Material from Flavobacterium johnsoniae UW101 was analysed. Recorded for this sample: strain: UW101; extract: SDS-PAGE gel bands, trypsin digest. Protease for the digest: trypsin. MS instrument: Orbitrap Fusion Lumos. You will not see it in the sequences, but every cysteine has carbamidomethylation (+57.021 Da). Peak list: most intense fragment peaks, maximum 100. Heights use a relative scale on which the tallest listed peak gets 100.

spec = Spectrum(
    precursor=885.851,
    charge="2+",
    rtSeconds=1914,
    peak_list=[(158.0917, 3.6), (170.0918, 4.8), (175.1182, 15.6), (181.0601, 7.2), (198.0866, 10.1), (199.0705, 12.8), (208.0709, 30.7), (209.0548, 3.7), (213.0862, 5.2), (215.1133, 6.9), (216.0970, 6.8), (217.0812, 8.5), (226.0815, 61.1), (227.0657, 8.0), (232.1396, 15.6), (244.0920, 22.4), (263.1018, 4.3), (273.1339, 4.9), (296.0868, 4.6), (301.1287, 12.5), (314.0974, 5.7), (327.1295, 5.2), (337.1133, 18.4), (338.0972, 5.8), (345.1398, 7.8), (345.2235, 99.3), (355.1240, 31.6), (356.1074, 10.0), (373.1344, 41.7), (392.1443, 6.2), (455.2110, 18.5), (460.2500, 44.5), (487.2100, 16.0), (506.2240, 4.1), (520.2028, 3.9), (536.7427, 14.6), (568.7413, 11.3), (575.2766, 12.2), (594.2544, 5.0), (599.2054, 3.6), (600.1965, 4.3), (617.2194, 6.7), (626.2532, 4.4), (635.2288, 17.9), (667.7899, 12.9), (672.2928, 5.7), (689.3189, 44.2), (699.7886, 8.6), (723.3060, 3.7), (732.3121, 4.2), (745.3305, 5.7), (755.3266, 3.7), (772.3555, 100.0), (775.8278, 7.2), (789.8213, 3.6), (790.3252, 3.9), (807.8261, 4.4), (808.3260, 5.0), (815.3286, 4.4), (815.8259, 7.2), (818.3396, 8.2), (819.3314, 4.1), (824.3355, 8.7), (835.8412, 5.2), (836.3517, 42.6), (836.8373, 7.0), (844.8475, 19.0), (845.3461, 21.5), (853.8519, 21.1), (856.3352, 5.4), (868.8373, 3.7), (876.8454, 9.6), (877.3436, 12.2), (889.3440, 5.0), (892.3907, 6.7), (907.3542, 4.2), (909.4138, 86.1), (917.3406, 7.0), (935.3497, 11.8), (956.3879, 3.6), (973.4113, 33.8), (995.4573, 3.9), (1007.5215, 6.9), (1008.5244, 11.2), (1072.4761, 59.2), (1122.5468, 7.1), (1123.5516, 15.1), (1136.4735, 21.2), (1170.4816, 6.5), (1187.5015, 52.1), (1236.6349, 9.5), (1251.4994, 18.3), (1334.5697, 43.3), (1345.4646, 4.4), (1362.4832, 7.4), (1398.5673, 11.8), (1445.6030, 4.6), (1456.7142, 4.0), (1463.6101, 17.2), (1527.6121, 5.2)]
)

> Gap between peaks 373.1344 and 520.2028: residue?
A gap of 147.0684 fits phenylalanine (F), residue mass 147.0684.

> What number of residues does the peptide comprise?
Residues: 14.

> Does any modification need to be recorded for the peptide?
Yes, list acetylation on the N-terminus and oxidation on M8.

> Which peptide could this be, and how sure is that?
(ac)-NSEFDYHM(ox)NDDLGR (confidence 90%)

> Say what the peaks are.
y1 at 175.1182, y2 at 232.1396, y3 at 345.2235, y4 at 460.2500, y5 at 575.2766, y6 at 689.3189, y7 at 836.3517, y8 at 973.4113, y8 2+ at 487.2100, y9 at 1136.4735, y9 2+ at 568.7413, y10 at 1251.4994, y10 2+ at 626.2532, y11 at 1398.5673, y11 2+ at 699.7886, y12 at 1527.6121, y13 2+ at 807.8261, b2 at 244.0920, b3 at 373.1344, b4 at 520.2028, b5 at 635.2288, b7 at 935.3497, y1-NH3 at 158.0917, y2-NH3 at 215.1133, y6-NH3 at 672.2928, y7-CH4SO at 772.3555, y7-H2O at 818.3396, y7-NH3 at 819.3314, y8-CH4SO at 909.4138, y8-NH3 at 956.3879, y8-CH4SO 2+ at 455.2110, y9-CH4SO at 1072.4761, y9-CH4SO 2+ at 536.7427, y10-CH4SO at 1187.5015, y10-CH4SO 2+ at 594.2544, y11-CH4SO at 1334.5697, y11-CH4SO 2+ at 667.7899, y12-CH4SO at 1463.6101, y13-CH4SO 2+ at 775.8278, b2-H2O at 226.0815, b2-NH3 at 227.0657, b3-H2O at 355.1240, b3-NH3 at 356.1074, b5-H2O at 617.2194, b7-H2O at 917.3406, b11-CH4SO at 1362.4832, a2 at 216.0970, a3 at 345.1398, a7 at 907.3542, precursor-CH4SO 2+ at 853.8519, precursor-H2O 2+ at 876.8454, precursor-NH3 2+ at 877.3436, internal-SE-H2O at 199.0705, internal-SE at 217.0812, internal-FD at 263.1018, internal-YH-CO at 273.1339, internal-YH at 301.1287, internal-EFD at 392.1443, y13 2+ iso1 at 808.3260

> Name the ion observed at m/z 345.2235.
Ion: y3. m/z: 345.2235. Corresponds to the last 3 residues (LGR), charge 1+.

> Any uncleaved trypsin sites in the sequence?
There are none.

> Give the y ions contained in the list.
y1, y2, y3, y4, y5, y6, y7, y8, y9, y10, y11, y12 and y13.

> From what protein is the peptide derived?
4Fe-4S ferredoxin, iron-sulfur binding domain protein (Fjoh_1635, A5FJF2), residues 904 to 917.